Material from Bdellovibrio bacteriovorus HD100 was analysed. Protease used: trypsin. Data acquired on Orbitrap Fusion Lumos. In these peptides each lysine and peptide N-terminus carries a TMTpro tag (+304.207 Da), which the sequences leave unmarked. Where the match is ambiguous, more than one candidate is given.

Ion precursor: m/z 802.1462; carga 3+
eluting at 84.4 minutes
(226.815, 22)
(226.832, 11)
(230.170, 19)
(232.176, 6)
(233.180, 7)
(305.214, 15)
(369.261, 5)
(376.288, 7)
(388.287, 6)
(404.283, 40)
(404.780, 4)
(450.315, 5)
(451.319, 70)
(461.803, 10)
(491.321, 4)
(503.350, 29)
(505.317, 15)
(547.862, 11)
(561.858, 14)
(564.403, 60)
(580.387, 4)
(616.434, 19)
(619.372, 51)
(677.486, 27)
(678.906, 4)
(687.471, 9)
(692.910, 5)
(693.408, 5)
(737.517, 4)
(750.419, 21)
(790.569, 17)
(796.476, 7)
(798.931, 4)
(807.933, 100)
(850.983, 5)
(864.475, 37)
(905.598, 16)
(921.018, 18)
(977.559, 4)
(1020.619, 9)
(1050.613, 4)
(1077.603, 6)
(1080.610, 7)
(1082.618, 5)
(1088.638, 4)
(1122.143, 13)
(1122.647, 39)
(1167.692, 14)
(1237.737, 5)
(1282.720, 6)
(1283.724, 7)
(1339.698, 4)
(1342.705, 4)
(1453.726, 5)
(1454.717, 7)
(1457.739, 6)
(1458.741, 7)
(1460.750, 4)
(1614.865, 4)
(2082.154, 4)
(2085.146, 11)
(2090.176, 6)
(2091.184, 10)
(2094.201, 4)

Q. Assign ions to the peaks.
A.
451.32 → y1
564.40 → y2
677.49 → y3
790.57 → y4
905.60 → y5
1020.62 → y6
1167.69 → y7
1282.72 → y8
737.52 → b1
369.26 → b1++
404.78 → b2++
461.80 → b3++
505.32 → b4++
561.86 → b5++
1237.74 → b6
619.37 → b6++
692.91 → b7++
750.42 → b8++
1614.87 → b9
807.93 → b9++
864.48 → b10++
921.02 → b11++
977.56 → b12++
796.48 → precursor-NH3+++
305.21 → intact tag
693.41 → b7++ M+1
1283.72 → y8 M+1

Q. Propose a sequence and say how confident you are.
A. KANSLDFDDLLLK (prob. 99%)

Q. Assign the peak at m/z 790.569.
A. The annotation at m/z 790.569 is y4, which stands for the last 4 residues (LLLK), charge 1+.